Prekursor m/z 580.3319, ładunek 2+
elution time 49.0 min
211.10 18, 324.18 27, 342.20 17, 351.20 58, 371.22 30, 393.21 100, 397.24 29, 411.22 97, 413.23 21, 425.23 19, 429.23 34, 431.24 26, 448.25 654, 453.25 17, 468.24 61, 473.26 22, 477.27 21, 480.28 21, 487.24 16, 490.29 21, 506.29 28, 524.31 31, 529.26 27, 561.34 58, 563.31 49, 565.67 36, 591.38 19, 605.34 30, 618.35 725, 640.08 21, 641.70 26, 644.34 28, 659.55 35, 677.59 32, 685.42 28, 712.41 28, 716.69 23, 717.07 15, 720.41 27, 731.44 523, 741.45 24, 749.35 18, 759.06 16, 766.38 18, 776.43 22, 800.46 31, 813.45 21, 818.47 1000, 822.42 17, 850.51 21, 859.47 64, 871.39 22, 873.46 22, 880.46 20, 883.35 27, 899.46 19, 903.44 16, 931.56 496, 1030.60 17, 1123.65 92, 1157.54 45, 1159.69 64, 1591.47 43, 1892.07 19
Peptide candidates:
- EVISLGLPFGK (very high)
Formula: C55H90N12O15
Calculated monoisotopic mass: 1158.6649 Da
Precursor mass error: -13.5 ppm
Intensity explained: 73%
Bonds covered: 8 of 10
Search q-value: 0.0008
Precursor neutral mass: 1158.649 Da
Matched peaks: b2-H2O+ 211.10; b3-H2O+ 324.18; b3+ 342.20; y3+ 351.20; internal-ISLG 371.22; b4-H2O+ 411.22; b4+ 429.23; y4+ 448.25; b5-H2O+ 524.31; y5+ 561.34; y6+ 618.35; b7+ 712.41; y7+ 731.44; y8-H2O+ 800.46; y8+ 818.47; y9+ 931.56; y10+ 1030.60

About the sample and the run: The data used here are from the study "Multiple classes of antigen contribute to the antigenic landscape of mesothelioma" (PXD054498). The material is from Homo sapiens. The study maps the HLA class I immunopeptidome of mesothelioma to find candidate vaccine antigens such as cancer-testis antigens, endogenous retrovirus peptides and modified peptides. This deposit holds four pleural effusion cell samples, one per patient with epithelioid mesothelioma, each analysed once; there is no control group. Was there a digestion step? No, the peptides were measured without protease treatment. Instrument | Bruker Daltonics timsTOF series.